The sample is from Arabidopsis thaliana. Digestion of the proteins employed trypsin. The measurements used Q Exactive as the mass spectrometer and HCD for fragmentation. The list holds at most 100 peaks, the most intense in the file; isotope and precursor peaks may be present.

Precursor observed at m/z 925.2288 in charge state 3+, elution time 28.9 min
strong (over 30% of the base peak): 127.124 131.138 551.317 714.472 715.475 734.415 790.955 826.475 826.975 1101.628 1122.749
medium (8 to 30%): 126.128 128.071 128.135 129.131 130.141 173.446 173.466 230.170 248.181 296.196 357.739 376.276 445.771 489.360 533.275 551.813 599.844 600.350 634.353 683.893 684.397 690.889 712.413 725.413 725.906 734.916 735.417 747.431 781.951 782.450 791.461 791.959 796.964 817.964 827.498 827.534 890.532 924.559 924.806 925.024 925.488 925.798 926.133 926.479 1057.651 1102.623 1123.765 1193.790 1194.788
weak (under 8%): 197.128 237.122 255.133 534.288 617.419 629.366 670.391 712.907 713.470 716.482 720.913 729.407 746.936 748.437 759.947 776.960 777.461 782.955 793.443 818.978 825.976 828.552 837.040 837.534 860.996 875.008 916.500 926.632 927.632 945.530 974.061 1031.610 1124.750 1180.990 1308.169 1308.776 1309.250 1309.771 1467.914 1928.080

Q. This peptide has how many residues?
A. Peptide length = 20 residues.

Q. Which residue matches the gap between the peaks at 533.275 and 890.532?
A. The residue mass of lysine (K) with a TMT 6/10/11-plex tag is 357.258, which matches the gap of 357.257.

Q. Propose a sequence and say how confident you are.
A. (tmt)-STDK(tmt)PNPPATIAPVVLPQLK(tmt) [99%]

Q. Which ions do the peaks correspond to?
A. y4 at 714.472, b12++ at 826.475, b12++ M+1 at 826.975, b10++ at 734.415, y8 at 1122.749, b6++ at 551.317, b11++ at 790.955, y4 M+1 at 715.475, reporter ion at 131.138, b6 at 1101.628, reporter ion at 127.124, b11++ M+1 at 791.461, b10++ M+1 at 734.916, reporter ion at 130.141, reporter ion at 129.131, reporter ion at 126.128, y1 at 376.276, reporter ion at 128.135, intact tag at 230.170, b7++ at 599.844, b9++ at 683.893, b3 at 533.275, b6 M+1 at 1102.623, PVV internal at 296.196, y2 at 489.360, b10-H2O++ at 725.413, b10++ M+2 at 735.417, b9++ M+1 at 684.397, b11-H2O++ M+1 at 782.450, b4 at 890.532, b11-H2O++ at 781.951, b7++ M+1 at 600.350, y4++ at 357.739, b4++ at 445.771, b12-NH3++ at 817.964, b11++ M+2 at 791.959, y9 at 1193.790, y9 M+1 at 1194.788, b11-H2O++ M+2 at 782.955, y14++ at 837.040, PV internal at 197.128, y3 at 617.419, b15++ at 974.061, b13++ at 875.008, y14++ M+1 at 837.534, y4 M+2 at 716.482